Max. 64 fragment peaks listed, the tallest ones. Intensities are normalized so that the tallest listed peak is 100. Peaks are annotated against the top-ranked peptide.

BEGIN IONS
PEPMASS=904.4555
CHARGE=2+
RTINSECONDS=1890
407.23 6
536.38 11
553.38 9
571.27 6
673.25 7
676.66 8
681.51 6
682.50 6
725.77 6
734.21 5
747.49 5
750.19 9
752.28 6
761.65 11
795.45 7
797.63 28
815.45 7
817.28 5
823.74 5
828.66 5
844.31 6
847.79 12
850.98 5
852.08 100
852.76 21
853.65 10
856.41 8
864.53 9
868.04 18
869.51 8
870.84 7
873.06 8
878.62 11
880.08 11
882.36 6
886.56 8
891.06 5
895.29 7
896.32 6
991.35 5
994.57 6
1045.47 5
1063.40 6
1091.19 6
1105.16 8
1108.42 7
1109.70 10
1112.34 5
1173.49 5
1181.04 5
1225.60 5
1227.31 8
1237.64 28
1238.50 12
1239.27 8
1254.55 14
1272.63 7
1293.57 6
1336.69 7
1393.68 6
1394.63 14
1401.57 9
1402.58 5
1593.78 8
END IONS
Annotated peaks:
407.23: y3 +FLK
536.38: y4 +E
1237.64: y10
1336.69: y11 +V
1393.68: y12 +G
1593.78: y14 +AE
797.63: y14++
571.27: b6
815.45: b8 +ED
1045.47: b10 +TE
1173.49: b11 +Q
1272.63: b12 +V
1401.57: b13 +E
553.38: b6-H2O
1254.55: b12-H2O
1238.50: y10 isotope
1402.58: b13 isotope
Sequence: TIAEGVEDTEQVEFLK - 99%
Molecular formula: C79H126N18O30 | Backbone bonds with an ion: 9 of 15 | Measured neutral mass: 1806.896 Da | Residues whose order the peaks leave open: T1-I2, A3-E4, E7-D8, T9-E10, F14-K16

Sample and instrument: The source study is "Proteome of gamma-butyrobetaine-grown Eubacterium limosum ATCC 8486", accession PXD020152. Sampled organism(s): Eubacterium limosum. Sample details: strain: ATCC 8486; genome: CP019962.1; material: cells; treatment: gamma-butyrobetaine as growth substrate; dose: 50 mM; medium: defined anaerobic low salt medium. Protease for the digest: trypsin. Instrument for these spectra: Orbitrap Fusion. Fragment m/z values are accurate only to about 0.5.